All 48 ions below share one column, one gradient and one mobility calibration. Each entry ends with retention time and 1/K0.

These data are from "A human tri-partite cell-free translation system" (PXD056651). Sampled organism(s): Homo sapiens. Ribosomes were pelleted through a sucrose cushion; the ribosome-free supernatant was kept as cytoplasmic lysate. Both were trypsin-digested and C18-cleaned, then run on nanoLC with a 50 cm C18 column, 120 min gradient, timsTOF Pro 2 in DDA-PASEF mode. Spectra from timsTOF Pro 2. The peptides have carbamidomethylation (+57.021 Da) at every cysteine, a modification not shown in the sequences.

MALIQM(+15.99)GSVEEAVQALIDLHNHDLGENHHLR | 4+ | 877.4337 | 101.1 min | 1.038
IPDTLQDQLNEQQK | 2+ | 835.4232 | 50.5 min | 1.048
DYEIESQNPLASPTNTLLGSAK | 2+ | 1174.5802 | 88.6 min | 1.226
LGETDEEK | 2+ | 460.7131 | 10.2 min | 0.794
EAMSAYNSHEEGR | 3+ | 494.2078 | 14.5 min | 0.791
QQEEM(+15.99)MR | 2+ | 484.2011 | 9.1 min | 0.805
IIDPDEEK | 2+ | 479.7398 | 22.3 min | 0.813
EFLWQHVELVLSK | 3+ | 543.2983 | 95.7 min | 0.844
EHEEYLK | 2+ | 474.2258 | 12.9 min | 0.841
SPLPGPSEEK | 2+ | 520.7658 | 26.8 min | 0.846
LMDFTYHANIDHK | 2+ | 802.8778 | 49.3 min | 1.066
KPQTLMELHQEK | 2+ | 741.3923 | 23.4 min | 0.991
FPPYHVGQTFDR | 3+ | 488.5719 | 52.1 min | 0.749
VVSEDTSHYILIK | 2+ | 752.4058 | 54.3 min | 1.047
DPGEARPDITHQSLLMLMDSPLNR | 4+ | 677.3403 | 94.9 min | 0.921
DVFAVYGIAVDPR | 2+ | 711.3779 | 93.1 min | 1.049
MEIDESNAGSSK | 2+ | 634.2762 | 20.4 min | 0.905
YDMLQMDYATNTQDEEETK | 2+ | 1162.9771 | 67.1 min | 1.243
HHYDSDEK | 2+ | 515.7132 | 1.0 min | 0.828
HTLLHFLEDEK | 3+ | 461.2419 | 56.8 min | 0.814
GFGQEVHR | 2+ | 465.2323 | 14.8 min | 0.803
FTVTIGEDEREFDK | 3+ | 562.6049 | 59.9 min | 0.807
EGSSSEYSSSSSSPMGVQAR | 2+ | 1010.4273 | 32.9 min | 1.123
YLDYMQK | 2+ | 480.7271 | 37.7 min | 0.814
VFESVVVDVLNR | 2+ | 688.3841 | 89.4 min | 0.976
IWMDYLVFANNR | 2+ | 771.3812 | 100.6 min | 1.020
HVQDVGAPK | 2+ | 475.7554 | 10.4 min | 0.801
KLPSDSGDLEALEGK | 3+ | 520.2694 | 51.1 min | 0.790
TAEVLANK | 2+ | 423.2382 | 17.3 min | 0.742
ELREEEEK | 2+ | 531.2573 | 8.9 min | 0.858
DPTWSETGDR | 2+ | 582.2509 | 28.5 min | 0.873
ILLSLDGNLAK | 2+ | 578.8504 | 76.0 min | 0.918
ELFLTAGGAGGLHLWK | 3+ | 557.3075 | 88.9 min | 0.901
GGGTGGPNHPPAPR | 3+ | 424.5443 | 11.2 min | 0.726
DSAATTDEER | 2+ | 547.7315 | 9.1 min | 0.850
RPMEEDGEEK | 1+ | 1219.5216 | 8.9 min | 1.513
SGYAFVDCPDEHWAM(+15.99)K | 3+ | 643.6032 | 58.0 min | 0.885
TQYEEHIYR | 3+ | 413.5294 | 21.7 min | 0.719
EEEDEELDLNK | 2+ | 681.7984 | 36.6 min | 0.946
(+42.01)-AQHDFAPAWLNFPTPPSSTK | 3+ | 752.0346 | 101.0 min | 0.875
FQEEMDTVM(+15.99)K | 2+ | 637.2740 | 33.1 min | 0.924
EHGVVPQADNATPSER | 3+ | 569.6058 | 24.6 min | 0.804
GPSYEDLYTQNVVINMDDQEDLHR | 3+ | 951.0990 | 79.5 min | 1.109
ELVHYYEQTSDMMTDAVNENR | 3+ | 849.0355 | 67.8 min | 0.983
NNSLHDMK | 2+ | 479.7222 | 9.5 min | 0.815
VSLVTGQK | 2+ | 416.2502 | 24.3 min | 0.756
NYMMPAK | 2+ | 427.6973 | 28.5 min | 0.761
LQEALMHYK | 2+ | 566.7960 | 34.4 min | 0.903